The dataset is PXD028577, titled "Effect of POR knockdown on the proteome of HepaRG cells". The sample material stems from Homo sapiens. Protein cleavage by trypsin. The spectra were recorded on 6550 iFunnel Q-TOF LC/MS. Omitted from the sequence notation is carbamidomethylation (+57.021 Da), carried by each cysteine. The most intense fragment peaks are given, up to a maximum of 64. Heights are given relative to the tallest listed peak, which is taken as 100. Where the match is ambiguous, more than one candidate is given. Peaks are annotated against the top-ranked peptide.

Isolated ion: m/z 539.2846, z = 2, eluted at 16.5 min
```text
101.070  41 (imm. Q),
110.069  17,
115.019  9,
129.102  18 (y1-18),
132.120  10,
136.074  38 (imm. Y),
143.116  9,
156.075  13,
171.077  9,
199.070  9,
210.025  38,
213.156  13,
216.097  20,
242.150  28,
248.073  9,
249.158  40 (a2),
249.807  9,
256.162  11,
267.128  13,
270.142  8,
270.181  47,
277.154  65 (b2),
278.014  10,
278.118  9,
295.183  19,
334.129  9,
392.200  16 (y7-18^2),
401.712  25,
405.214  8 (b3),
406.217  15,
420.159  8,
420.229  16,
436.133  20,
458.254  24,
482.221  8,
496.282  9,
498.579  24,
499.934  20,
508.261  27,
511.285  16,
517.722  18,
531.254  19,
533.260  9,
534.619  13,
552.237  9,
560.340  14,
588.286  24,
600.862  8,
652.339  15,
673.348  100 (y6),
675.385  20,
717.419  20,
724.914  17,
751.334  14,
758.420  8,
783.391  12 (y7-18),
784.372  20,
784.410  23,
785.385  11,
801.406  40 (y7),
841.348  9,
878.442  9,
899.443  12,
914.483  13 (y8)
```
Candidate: YLQPDNLSK (90%)
PTMs: none; Error: +4.1 ppm; Matched intensity: 32%; Cleavages seen: 3 of 8; Protein: Microsomal triglyceride transfer protein large subunit (MTTP, P55157); Residues: 314-322; Organism: Homo sapiens